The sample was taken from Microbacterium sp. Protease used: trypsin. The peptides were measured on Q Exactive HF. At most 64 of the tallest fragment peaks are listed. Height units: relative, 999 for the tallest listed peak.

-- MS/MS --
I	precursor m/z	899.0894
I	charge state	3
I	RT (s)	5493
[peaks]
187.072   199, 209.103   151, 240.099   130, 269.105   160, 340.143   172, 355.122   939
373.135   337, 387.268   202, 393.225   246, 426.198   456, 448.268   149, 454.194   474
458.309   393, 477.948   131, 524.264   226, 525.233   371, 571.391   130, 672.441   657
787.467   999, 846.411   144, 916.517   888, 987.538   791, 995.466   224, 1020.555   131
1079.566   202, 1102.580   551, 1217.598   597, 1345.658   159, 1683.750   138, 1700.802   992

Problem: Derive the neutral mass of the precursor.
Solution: Neutral mass: 2694.246 Da; formula: (m/z − 1.00728) × 3.

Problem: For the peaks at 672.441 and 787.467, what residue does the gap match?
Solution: gap=115.026; residue=aspartate (D); residue mass=115.027

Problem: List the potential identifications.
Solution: EGADVAIAHMPEEQDDAEDTLALVR
Confidence: firm

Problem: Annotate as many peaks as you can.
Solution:
  787.467 y7
  1700.802 y15
  355.122 b4-H2O
  916.517 y8
  987.538 y9
  672.441 y6
  1217.598 y11
  1102.580 y10
  454.194 b5-H2O
  458.309 y4
  525.233 b6-H2O
  373.135 b4
  393.225 int(AIAH)
  995.466 b10
  387.268 y3
  187.072 b2
  340.143 int(AHM)
  269.105 int(HM)
  1345.658 y12
  209.103 int(AH)
  846.411 b9-H2O
  1683.750 y15-NH3
  571.391 y5
  240.099 b3-H2O

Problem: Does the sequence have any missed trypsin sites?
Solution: No site was missed.

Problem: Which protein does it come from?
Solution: SDR family oxidoreductase (NMQ05_15120, A0ACD4B4K0, Microbacterium maritypicum), residues 73 to 97 (other genes whose proteins hold it: 2).